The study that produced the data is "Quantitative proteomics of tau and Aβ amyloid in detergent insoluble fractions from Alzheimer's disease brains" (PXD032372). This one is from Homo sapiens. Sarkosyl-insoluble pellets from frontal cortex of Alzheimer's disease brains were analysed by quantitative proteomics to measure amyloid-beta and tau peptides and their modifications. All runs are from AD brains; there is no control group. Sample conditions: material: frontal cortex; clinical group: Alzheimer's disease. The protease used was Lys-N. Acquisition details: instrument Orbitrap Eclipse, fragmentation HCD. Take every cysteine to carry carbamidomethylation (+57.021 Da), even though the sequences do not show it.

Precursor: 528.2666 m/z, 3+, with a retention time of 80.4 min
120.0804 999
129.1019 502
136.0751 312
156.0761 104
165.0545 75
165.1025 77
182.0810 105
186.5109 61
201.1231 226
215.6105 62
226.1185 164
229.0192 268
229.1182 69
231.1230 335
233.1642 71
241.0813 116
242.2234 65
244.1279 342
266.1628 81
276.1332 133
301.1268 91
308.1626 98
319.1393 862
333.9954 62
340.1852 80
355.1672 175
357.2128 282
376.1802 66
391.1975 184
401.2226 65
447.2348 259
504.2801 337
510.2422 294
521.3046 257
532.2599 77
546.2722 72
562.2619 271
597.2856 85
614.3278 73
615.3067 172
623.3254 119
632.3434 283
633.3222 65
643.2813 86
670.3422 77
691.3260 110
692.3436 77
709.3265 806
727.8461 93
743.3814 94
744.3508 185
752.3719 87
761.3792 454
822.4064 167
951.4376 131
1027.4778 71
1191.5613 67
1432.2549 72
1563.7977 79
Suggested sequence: KDIFQEIFDKHY (confidence 0.99)
Mods: none
Calculated mass: 1581.7827 Da
Explained intensity: 69%
Protein: Isocitrate dehydrogenase [NADP], mitochondrial (IDH2, P48735)
Protein positions: 263-274
Annotation:
* 120.08 = F immonium
* 136.08 = Y immonium
* 182.08 = y1
* 201.12 = internal DI-28
* 215.61 = y3-17(2+)
* 226.12 = b2-18
* 229.12 = internal DI
* 244.13 = b2
* 266.16 = internal KH
* 276.13 = internal FQ
* 301.13 = y2-18
* 308.16 = b5-17(2+)
* 319.14 = y2
* 340.19 = b3-17
* 355.17 = y5(2+)
* 357.21 = b3
* 391.20 = internal FDK
* 447.23 = y3
* 504.28 = b4
* 562.26 = y4
* 614.33 = b5-18
* 615.31 = b5-17
* 632.34 = b5
* 670.34 = y10(2+)
* 691.33 = y5-18
* 692.34 = b11-18(2+)
* 709.33 = y5
* 727.85 = y11(2+)
* 743.38 = b6-18
* 744.35 = b6-17
* 761.38 = b6
* 822.41 = y6